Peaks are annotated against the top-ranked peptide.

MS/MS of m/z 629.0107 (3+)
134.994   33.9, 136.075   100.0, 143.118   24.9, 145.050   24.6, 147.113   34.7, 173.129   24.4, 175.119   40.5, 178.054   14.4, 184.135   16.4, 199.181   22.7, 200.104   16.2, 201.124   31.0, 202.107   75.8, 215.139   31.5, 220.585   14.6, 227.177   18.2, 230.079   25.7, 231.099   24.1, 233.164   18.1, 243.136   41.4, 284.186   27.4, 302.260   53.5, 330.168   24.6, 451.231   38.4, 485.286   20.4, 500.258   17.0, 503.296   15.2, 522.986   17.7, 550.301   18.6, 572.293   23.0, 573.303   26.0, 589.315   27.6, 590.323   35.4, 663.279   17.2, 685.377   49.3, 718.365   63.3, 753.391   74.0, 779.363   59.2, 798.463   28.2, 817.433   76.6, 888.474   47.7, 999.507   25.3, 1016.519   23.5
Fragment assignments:
y1 147.113
y5 589.315
y6 718.365
y7 817.433
y8 888.474
y9 1016.519
b2 243.136
b5 572.293
b6 685.377
b7 798.463
y9-NH3 999.507
y9-NH3 2+ 500.258
a2 215.139
internal TEV 330.168
Peptide: IETEVLLAQAVEAELEK (confidence 99%)
Modified residues: none
Formula: C83H141N19O30
Precursor error: +0.6 ppm
Bond coverage: 10 of 16
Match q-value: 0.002
Protein: Pyrophosphate--fructose 6-phosphate 1-phosphotransferase (Esi_0286_0022, D7FV23)
Protein's organism: Ectocarpus siliculosus
Stretches of unproven order: I1-E2, T3-V5, A13-E16

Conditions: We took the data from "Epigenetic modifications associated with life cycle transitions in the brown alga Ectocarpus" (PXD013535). Sample source (organism): Ectocarpus siliculosus. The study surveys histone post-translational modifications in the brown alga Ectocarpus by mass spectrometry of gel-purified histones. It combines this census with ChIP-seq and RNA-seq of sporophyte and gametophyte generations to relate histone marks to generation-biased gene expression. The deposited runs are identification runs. Sample conditions: strain: Ec32; material: histones from isolated nuclei; extract: acid-extracted histones, SDS-PAGE gel band, protease digest. Proteins were subjected to digestion with trypsin. The measurements used Q Exactive HF-X as the mass spectrometer and HCD for fragmentation.